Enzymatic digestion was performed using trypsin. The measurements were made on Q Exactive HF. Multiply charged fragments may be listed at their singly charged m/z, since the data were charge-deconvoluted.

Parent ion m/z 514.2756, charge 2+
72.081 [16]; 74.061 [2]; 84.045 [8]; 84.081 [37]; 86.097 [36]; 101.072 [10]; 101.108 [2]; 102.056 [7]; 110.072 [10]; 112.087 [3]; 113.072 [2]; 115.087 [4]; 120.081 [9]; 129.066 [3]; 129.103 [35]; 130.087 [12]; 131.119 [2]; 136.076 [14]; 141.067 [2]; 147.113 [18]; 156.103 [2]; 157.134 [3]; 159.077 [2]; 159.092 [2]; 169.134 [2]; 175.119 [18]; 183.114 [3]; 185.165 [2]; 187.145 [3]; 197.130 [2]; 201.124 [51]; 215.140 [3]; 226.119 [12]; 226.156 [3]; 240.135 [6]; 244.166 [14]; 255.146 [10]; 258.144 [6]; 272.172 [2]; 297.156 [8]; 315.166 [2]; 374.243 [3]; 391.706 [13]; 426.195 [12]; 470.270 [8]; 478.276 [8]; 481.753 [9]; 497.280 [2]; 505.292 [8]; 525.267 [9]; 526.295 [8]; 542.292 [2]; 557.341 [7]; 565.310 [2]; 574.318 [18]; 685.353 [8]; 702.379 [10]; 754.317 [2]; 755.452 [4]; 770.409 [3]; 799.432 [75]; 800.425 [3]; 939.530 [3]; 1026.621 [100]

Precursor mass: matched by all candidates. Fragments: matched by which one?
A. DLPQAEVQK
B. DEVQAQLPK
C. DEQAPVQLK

Candidate A: DLPQAEVQK.

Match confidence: secure, 99%
Labelled peaks: 72.081 -> imm. V, 84.045 -> imm. E-H2O, 84.081 -> imm. K-NH3, 86.097 -> imm. L/I, 101.072 -> imm. Q, 101.108 -> imm. K, 102.056 -> imm. E, 129.103 -> y1-H2O, 130.087 -> y1-NH3, 147.113 -> y1, 201.124 -> a2, 258.144 -> y2-NH3, 297.156 -> int. PQA, 374.243 -> y3, 391.706 -> y7-NH3²⁺, 525.267 -> b5, 574.318 -> y5, 685.353 -> y6-NH3, 702.379 -> y6, 799.432 -> y7